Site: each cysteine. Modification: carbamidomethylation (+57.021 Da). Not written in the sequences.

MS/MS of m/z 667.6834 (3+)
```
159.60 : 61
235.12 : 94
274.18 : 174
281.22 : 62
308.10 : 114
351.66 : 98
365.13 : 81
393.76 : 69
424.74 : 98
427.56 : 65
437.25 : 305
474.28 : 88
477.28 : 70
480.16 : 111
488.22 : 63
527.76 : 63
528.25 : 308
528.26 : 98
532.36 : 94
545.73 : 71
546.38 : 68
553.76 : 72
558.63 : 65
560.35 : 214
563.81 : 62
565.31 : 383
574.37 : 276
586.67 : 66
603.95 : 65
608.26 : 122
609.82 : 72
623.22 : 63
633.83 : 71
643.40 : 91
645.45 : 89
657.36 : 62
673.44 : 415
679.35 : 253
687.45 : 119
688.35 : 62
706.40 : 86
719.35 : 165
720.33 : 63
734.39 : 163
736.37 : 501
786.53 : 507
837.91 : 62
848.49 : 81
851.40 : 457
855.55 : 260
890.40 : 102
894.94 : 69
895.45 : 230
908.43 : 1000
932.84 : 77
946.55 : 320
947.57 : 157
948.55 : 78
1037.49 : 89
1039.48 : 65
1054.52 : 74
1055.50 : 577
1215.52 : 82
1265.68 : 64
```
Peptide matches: {"VLPHLLLCFGDGNQYVR": 0.99}
Mods: only the fixed ones
Molecular formula: C91H141N25O24S
Theoretical neutral mass: 2000.0302 Da
Bond coverage: 12 of 16
Protein's organism: Homo sapiens
Precursor neutral mass: 2000.028 Da
Order not shown by the fragments: V1-L2, P3-L5, V16-R17
Matched peaks:
274.18,y2
308.10,int CF
365.13,int CFG
393.76,b7++
437.25,y3
480.16,int CFGD
528.25,y9++
532.36,a5
560.35,b5
565.31,y4
574.37,int PHLLL
608.26,y10++
645.45,a6
673.44,b6
679.35,y5
719.35,y6-NH3
736.37,y6
786.53,b7
837.91,y14-NH3++
851.40,y7
890.40,y8-H2O
894.94,y15++
908.43,y8
946.55,b8
1037.49,y9-H2O
1055.50,y9
1215.52,y10
1265.68,b11

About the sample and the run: organism=Homo sapiens. Experimental condition: strain: FreeStyle 293-F; material: cells; treatment: biotinylated GCGR agonist; dose: 1 µM; time: 10 min. The protease used was trypsin.